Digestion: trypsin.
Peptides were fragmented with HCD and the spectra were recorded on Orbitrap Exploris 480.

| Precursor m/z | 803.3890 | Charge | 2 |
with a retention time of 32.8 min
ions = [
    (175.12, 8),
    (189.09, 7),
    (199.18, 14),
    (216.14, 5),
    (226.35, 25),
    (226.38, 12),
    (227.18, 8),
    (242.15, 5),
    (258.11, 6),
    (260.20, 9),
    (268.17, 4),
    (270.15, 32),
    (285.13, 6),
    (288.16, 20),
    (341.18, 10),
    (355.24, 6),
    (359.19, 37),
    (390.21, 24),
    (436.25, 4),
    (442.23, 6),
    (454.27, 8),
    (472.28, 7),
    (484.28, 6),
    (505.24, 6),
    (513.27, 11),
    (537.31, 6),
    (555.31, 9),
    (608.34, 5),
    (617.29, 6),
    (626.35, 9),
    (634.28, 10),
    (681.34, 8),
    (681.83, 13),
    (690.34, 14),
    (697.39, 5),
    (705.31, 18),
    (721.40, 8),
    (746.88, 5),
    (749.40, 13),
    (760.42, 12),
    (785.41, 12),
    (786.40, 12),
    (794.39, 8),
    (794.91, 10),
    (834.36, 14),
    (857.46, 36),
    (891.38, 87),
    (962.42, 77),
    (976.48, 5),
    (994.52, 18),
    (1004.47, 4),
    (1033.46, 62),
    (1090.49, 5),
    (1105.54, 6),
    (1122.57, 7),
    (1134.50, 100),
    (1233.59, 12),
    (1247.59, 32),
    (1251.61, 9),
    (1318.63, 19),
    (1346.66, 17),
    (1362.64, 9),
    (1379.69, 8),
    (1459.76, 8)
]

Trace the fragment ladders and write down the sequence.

Precursor (2+) at m/z 803.3890: neutral mass 1604.763 Da.

The y-ion series, read from the C-terminus, with a start of 19.018 (water plus a proton):
y1 175.12: +156.10 = R
y ion 390.21: +215.09 = a gap (could be N + T, or Q + S, in either order)
y ion 505.24: +115.03 = D
y ion 634.28: +129.04 = E
y ion 705.31: +71.03 = A
y ion 834.36: +129.05 = E
y ion 891.38: +57.02 = G
y ion 962.42: +71.04 = A
y ion 1033.46: +71.04 = A
y ion 1134.50: +101.04 = T
y ion 1247.59: +113.09 = L/I
y ion 1318.63: +71.04 = A
Delta mass, final y ion to intact peptide (MH+): 287.14 = a gap (could be M + R, or T + W, in either order)

From the N-terminus, the b series, with one proton (1.007) as its origin:
b2 189.09: +188.08 = a gap (could be S + T, in either order)
b3 288.16: +99.07 = V
b4 359.19: +71.03 = A
b5 472.28: +113.09 = L/I

Combined: {188.08}VALTAAGEAED{215.09}R. These steps give only the mass of each gap. Read L as L or I.

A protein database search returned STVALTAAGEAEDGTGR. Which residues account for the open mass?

188.08 Da is ST, whose residues add up to 188.080.
215.09 Da is GTG, whose residues add up to 215.091.
Total: 1604.764 Da calculated, 1604.763 Da from the precursor.

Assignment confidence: confident
Peaks accounted for: y12 at 1134.50; y9 at 891.38; y10 at 962.42; y11 at 1033.46; b4 at 359.19; b3-H2O at 270.15; y13 at 1247.59; y4 at 390.21; b3 at 288.16; y14 at 1318.63; y7 at 705.31; y8 at 834.36; y6 at 634.28; b4-H2O at 341.18; b6-H2O at 555.31; b7-H2O at 626.35; b5-H2O at 454.27; p-H2O++ at 794.39; y1 at 175.12; b5 at 472.28; b2 at 189.09; y5 at 505.24; int AGE at 258.11; b8-H2O at 697.39
Likely interfering peptide: LIQEQHPEEELIK, charge 2, m/z 803.43; its peaks: b2 at 227.18; y2 at 260.20; b4 at 484.28; b6 at 749.40; y7 at 857.46; y8 at 994.52; b11 at 1346.66; y11 at 1379.69